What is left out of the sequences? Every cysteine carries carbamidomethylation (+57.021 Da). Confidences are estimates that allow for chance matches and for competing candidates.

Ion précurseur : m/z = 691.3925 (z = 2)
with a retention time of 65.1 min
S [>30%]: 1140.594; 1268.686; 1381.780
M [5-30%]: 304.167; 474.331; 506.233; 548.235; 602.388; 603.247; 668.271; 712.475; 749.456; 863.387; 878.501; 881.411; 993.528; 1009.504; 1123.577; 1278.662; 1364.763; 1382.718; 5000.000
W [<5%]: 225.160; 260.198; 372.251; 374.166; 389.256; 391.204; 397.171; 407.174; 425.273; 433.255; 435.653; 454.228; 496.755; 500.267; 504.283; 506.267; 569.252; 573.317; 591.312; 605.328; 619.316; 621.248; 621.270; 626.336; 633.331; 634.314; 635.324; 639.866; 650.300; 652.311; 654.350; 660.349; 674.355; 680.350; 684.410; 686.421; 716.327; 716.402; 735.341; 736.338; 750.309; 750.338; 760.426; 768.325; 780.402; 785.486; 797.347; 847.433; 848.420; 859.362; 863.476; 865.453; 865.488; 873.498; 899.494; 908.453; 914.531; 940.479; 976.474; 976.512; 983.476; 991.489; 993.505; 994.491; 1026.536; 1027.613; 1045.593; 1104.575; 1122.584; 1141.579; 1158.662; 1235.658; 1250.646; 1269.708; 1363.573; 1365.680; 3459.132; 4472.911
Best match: IKFDEFQTLIK
Posterior probability: 0.99
Molecular formula: C66H104N14O18 | Error: +3.7 ppm | Matched intensity: 56% | Cleavages seen: 10 of 10 | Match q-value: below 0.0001 | Neutral mass: 1380.770 Da
Peak annotations:
* 260.20 = y2
* 474.33 = y4
* 602.39 = y5
* 749.46 = y6
* 878.50 = y7
* 993.53 = y8
* 1140.59 = y9
* 1268.69 = y10
* 389.26 = b3
* 504.28 = b4
* 633.33 = b5
* 780.40 = b6
* 908.45 = b7
* 1009.50 = b8
* 1122.58 = b9
* 1235.66 = b10
* 976.51 = y8-NH3
* 1123.58 = y9-NH3
* 626.34 = y10-NH3++
* 225.16 = b2-NH3
* 991.49 = b8-H2O
* 1104.58 = b9-H2O
* 605.33 = a5
* 1381.78 = precursor

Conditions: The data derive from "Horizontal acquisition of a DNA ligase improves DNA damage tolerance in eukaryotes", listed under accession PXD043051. Species: Adineta vaga. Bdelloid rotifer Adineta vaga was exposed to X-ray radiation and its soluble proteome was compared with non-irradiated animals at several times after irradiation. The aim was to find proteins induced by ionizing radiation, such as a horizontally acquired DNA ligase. Cleavage enzyme: trypsin. Which instrument? timsTOF Pro.